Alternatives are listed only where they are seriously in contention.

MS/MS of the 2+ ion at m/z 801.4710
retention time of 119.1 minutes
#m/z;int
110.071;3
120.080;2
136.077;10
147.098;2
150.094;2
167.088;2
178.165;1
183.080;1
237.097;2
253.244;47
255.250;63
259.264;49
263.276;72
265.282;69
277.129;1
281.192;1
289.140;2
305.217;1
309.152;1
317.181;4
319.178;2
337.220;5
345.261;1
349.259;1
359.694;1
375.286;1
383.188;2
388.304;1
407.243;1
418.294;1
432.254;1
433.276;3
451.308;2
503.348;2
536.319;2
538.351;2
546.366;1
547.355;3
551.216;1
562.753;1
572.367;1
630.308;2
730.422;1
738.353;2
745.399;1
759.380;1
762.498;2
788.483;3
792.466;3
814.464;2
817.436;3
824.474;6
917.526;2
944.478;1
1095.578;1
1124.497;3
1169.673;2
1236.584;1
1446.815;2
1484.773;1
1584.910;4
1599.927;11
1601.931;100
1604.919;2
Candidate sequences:
  (+304.21)-QILEEFSK(+304.21): tentative
Neutral mass: 1600.927 Da
Ion assignments:
120.080  Imm-F
305.217  tag ion
433.276  b1
538.351  y2
788.483  b4
792.466  parent-H2O²⁺
814.464  y4
917.526  b5
1169.673  y7
1601.931  parent

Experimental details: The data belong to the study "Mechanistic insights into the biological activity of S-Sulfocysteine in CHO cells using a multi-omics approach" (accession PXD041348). The biological source of the sample is Cricetulus griseus. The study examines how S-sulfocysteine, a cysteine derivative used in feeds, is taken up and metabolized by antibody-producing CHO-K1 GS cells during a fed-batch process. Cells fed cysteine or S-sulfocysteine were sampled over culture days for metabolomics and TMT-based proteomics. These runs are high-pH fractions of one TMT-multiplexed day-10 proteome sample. Sample conditions: run type: fraction series; strain: CHO-K1 GS; material: cells; extract: tryptic peptides, high pH reversed-phase fraction; fraction: fraction 3. Proteins were subjected to digestion with trypsin. Run on timsTOF Pro.